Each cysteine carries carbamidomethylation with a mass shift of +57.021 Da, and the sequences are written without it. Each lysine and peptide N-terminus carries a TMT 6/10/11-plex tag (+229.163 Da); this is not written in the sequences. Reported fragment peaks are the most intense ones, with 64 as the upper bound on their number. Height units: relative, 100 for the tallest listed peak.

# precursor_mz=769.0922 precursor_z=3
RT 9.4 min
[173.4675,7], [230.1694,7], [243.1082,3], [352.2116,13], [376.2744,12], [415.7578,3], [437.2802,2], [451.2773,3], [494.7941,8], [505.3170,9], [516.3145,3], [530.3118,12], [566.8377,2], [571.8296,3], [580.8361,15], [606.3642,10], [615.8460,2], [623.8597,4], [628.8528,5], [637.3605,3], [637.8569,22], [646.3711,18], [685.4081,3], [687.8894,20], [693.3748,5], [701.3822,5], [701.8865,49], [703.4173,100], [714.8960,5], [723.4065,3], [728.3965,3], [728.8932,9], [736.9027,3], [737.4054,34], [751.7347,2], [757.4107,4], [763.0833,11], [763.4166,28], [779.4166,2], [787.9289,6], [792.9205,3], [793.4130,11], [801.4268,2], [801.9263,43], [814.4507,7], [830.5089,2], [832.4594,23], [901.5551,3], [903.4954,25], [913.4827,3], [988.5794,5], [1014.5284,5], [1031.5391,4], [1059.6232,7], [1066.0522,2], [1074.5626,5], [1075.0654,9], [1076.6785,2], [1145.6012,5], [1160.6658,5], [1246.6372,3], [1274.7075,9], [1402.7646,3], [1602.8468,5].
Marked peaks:
376.2744,y1 +K
505.3170,y2 +E
606.3642,y3 +T
703.4173,y4 +P
352.2116,y4^2+
832.4594,y5 +E
903.4954,y6 +A
1145.6012,y8 +NQ
1246.6372,y9 +T
830.5089,b3 +KEN
415.7578,b3^2+
901.5551,b4 +A
451.2773,b4^2+
988.5794,b5 +S
494.7941,b5^2+
1059.6232,b6 +A
530.3118,b6^2+
1160.6658,b7 +T
580.8361,b7^2+
1274.7075,b8 +N
637.8569,b8^2+
1402.7646,b9 +Q
701.8865,b9^2+
737.4054,b10^2+ +A
1602.8468,b11 +E
801.9263,b11^2+
685.4081,y4-H2O
814.4507,y5-H2O
1014.5284,y7-NH3
571.8296,b7-H2O^2+
628.8528,b8-H2O^2+
693.3748,b9-NH3^2+
728.3965,b10-H2O^2+
728.8932,b10-NH3^2+
792.9205,b11-H2O^2+
793.4130,b11-NH3^2+
763.0833,precursor-H2O^3+
763.4166,precursor-NH3^3+
243.1082,NQ internal
230.1694,whole tag
Likeliest peptide: KENASATNQAEPTEK
Certainty: very strong, 99%
Close rivals: none close
Mods: only the fixed ones
Calculated mass: 2304.2530 Da
Precursor mass error: +0.8 ppm
Cleavages seen: 12 of 14
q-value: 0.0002
Residues the ladder does not order: K1-N3

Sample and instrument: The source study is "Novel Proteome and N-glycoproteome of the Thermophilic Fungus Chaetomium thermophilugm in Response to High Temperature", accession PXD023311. The biological material was derived from Thermochaetoides thermophila. Sample conditions: strain: CGMCC 3.17990; material: mycelium; medium: CCM medium; time: 3 days growth; temperature: 30, 50 and 55 °C mixed in one TMT set; fraction: 9. The proteins underwent trypsin digestion. Instrument: Q Exactive Plus, HCD.